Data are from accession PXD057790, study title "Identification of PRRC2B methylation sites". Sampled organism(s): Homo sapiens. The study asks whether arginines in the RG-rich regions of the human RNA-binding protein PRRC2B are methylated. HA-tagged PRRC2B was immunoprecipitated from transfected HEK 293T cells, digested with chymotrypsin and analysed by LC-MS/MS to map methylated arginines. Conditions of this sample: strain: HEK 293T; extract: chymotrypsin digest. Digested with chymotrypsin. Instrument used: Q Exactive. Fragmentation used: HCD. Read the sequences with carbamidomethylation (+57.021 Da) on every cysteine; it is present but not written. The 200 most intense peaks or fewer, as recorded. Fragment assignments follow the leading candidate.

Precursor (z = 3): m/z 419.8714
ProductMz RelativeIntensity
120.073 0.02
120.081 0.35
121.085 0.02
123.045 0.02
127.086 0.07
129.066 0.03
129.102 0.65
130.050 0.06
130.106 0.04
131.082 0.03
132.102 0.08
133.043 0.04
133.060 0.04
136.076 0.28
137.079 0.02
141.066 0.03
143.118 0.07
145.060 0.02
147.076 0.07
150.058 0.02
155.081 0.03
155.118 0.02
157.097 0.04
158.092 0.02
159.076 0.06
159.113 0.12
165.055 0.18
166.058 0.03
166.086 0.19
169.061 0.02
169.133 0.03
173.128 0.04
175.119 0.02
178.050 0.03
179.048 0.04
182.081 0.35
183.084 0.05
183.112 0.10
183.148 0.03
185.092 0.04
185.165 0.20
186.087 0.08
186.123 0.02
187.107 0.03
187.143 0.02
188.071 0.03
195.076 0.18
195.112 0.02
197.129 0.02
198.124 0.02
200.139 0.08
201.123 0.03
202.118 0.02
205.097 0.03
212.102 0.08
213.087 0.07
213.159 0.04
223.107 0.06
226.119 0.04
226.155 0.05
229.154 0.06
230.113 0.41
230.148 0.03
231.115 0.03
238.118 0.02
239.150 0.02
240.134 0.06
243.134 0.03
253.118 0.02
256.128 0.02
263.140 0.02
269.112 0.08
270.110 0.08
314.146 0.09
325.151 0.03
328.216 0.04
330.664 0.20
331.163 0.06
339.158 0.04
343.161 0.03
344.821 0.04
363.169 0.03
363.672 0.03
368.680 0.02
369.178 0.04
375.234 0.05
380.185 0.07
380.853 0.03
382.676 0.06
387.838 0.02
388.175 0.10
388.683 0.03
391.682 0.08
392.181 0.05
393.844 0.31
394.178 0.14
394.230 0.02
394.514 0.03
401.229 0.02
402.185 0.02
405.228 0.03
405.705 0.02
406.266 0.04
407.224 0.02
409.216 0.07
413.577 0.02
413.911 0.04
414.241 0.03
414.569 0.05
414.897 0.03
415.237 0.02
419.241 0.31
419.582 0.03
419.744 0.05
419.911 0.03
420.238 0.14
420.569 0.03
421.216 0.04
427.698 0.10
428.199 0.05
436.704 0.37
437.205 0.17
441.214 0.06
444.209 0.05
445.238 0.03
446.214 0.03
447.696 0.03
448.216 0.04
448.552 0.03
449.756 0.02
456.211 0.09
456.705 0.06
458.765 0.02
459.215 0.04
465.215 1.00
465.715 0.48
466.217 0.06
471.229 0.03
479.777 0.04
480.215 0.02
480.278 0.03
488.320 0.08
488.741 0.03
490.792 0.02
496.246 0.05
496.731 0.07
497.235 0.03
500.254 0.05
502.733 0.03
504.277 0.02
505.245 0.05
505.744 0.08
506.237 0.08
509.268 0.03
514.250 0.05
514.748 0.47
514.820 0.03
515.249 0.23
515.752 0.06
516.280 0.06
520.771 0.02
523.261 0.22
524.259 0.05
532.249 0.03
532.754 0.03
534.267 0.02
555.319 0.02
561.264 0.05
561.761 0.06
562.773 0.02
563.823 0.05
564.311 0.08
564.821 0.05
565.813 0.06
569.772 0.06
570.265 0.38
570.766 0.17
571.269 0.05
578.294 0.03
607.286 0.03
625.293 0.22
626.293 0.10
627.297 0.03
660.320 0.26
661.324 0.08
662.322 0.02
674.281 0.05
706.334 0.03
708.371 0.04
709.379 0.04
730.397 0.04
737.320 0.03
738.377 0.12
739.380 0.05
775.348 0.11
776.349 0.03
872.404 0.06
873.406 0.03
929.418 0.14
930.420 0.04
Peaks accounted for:
* 166.086 = y1 +F
* 253.118 = y2 +S
* 409.216 = y3 +R
* 523.261 = y4 +N
* 660.320 = y5 +H
* 330.664 = y5^2
* 775.348 = y6 +D
* 388.175 = y6^2
* 872.404 = y7 +P
* 436.704 = y7^2
* 929.418 = y8 +G
* 465.215 = y8^2
* 514.748 = y9^2 +V
* 230.113 = b2 +TQ
* 506.237 = y4-NH3
* 427.698 = y7-H2O^2
* 456.211 = y8-H2O^2
* 456.705 = y8-NH3^2
* 505.744 = y9-H2O^2
* 569.772 = y10-H2O^2
* 570.265 = y10-NH3^2
* 212.102 = b2-H2O
* 213.087 = b2-NH3
* 369.178 = b4-NH3
* 202.118 = a2
* 127.086 = internal GP-CO
* 129.102 = internal VG-CO
* 155.081 = internal GP
* 157.097 = internal VG
* 270.110 = internal GPD
* 120.081 = imm(F)
* 121.085 = imm(F)+i
* 130.106 = internal VG-CO+i
* 231.115 = b2+i
* 331.163 = y5^2+i
* 428.199 = y7-H2O^2+i
* 437.205 = y7^2+i
* 465.715 = y8^2+i
* 466.217 = y8^2+2i
* 515.249 = y9^2+i
* 515.752 = y9^2+2i
* 570.766 = y10-NH3^2+i
* 571.269 = y10-NH3^2+2i
* 661.324 = y5+i
* 662.322 = y5+2i
* 776.349 = y6+i
* 873.406 = y7+i
* 930.420 = y8+i
Candidate peptides:
1) TQVGPDHNRSF 99%
PTMs: none; Formula: C53H80N18O18; Calculated mass: 1256.5898 Da; Cleavages seen: 9 of 10; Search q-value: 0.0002; Precursor neutral mass: 1256.592 Da; Stretches of unproven order: T1-Q2